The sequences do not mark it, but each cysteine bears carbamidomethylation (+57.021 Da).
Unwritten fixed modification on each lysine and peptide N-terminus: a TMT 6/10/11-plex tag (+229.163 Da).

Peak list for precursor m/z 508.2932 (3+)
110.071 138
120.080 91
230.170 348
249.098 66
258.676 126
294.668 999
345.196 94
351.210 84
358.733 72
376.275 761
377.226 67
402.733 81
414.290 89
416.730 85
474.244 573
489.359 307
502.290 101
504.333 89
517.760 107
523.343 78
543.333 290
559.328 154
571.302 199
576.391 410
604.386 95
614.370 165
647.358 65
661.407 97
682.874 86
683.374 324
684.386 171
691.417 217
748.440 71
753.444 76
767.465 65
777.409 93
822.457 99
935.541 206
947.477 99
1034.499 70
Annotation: y1 at 376.275 | y2 at 489.359 | y3 at 576.391 | y4 at 691.417 | y5 at 822.457 | y6 at 935.541 | b3²⁺ at 294.668 | b4²⁺ at 351.210 | b5²⁺ at 416.730 | b6 at 947.477 | b6²⁺ at 474.244 | b7²⁺ at 517.760 | b3-NH3 at 571.302 | b4-NH3 at 684.386 | precursor-H2O³⁺ at 502.290 | whole tag at 230.170
Possible peptides:
  RSDIMDSLK | 0.99
Formula: C59[13C]8H117N15[15N]2O20S
Theoretical neutral mass: 1521.8591 Da
Precursor mass error: -0.8 ppm
Explained intensity: 64%
Bond coverage: 6 of 8
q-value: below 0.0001
Precursor neutral mass: 1521.858 Da
Order taken from the database: R1-D3

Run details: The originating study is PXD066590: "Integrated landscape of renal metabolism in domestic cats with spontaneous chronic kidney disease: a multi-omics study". This one is from Felis catus. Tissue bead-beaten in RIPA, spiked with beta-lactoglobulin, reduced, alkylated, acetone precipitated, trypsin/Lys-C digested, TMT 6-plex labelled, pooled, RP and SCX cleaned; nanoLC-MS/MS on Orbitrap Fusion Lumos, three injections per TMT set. Sample details: material: kidney cortex. Protein digestion was performed with trypsin. Instrument = Orbitrap Fusion Lumos.